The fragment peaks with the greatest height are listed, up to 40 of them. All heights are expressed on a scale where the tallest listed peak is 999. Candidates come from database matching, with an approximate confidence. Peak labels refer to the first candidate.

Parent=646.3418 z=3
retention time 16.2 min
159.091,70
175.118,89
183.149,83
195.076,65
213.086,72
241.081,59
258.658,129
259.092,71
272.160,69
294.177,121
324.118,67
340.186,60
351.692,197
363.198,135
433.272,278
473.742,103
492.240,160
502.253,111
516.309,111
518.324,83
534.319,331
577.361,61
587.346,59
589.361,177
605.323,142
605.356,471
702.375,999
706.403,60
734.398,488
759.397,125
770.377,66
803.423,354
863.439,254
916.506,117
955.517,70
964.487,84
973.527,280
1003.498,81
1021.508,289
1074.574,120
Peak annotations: 175.12 y1; 363.20 y3; 492.24 y4; 605.32 y5; 702.38 y6; 351.69 y6++; 803.42 y7; 916.51 y8; 973.53 y9; 1074.57 y10; 502.25 y14+++; 433.27 b1; 534.32 b2; 605.36 b3; 734.40 b4; 863.44 b5; 964.49 b6; 1021.51 b7; 955.52 y9-H2O; 516.31 b2-H2O; 587.35 b3-H2O; 1003.50 b7-H2O; 577.36 a3; 706.40 a4; 241.08 EE-H2O internal; 259.09 EE internal; 272.16 TGL internal; 340.19 PLE internal
Best match: (tmtpro)-QTAEETGLTPLETSR
Assignment confidence: almost certain, 99%
Also possible: none
Modifications: a TMTpro tag on the N-terminus; Calculated mass: 1936.0074 Da; Precursor mass error: -2.0 ppm; Matched intensity: 83%; Bond coverage: 13 of 14; Source protein: Cell division cycle protein 16 homolog (CDC16, Q13042); Position in protein: 573-587; Observed mass: 1936.004 Da; Residues whose order the peaks leave open: T13-S14

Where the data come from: The biological material was derived from Homo sapiens. Sample details: material: Merkel cell carcinoma cells. Peptides were produced with trypsin as the protease. Instrument and fragmentation method: Orbitrap Eclipse, HCD.